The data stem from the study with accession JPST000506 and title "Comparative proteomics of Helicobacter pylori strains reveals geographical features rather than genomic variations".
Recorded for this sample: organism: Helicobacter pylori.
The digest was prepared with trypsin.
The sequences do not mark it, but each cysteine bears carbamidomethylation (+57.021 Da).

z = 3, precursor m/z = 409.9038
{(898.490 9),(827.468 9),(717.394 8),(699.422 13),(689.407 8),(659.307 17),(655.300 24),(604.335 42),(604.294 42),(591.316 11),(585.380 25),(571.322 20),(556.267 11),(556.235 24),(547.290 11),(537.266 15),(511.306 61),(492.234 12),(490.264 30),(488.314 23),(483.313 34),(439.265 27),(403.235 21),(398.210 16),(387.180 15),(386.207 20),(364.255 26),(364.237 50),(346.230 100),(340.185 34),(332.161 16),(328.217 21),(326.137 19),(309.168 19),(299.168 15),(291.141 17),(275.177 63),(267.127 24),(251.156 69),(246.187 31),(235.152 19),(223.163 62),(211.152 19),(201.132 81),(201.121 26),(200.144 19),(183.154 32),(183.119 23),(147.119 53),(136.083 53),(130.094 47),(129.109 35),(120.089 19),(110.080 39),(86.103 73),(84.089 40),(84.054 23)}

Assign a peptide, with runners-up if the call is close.
HILFLGGSQGAK
Estimated confidence: 0.99
Close rivals: -

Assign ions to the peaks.
275.177 → y3
403.235 → y4
490.264 → y5
547.290 → y6
717.394 → y8
251.156 → b2
364.237 → b3
511.306 → b4
201.121 → y2-NH3
386.207 → y4-NH3
346.230 → b3-H2O
483.313 → a4